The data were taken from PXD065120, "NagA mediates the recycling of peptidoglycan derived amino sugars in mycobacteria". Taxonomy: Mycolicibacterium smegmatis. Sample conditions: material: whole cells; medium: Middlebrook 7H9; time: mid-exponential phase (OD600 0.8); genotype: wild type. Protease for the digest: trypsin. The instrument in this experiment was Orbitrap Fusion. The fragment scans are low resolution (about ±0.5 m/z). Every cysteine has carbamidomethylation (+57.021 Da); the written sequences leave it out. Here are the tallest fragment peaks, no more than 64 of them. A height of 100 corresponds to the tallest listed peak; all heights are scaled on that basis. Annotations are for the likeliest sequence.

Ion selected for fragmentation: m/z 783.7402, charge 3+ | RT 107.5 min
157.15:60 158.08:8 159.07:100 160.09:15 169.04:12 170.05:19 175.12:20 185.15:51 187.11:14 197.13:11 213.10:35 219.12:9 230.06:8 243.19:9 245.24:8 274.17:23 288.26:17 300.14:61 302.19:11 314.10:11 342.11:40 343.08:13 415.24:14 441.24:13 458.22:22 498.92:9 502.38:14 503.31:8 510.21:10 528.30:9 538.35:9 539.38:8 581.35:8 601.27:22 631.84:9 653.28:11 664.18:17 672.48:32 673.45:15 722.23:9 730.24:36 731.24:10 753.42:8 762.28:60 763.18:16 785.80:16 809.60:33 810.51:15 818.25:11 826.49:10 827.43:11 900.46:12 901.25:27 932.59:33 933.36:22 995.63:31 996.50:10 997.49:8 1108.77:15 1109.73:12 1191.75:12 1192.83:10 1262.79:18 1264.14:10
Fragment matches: y1 175.12, y2 288.26, y4 502.38, y6 672.48, y7 809.60, y8 995.63, y9 1108.77, y11(2+) 664.18, y13(2+) 762.28, y14(2+) 826.49, y16(2+) 932.59, b2 185.15, b3 300.14, b7 827.43, a2 or y1-18 157.15, immonium W 159.07, y6 M+1 673.45, y7 M+1 810.51, y8 M+1 996.50, y9 M+1 1109.73
Proposed peptide: ALDWPDEPVAM[Oxidation]LWHAVTLLR (near certain)
Modified residues: oxidation on M11; Theoretical neutral mass: 2348.1987 Da; Explained intensity: 50%; Bond coverage: 13 of 19; Protein's organism: Mycolicibacterium smegmatis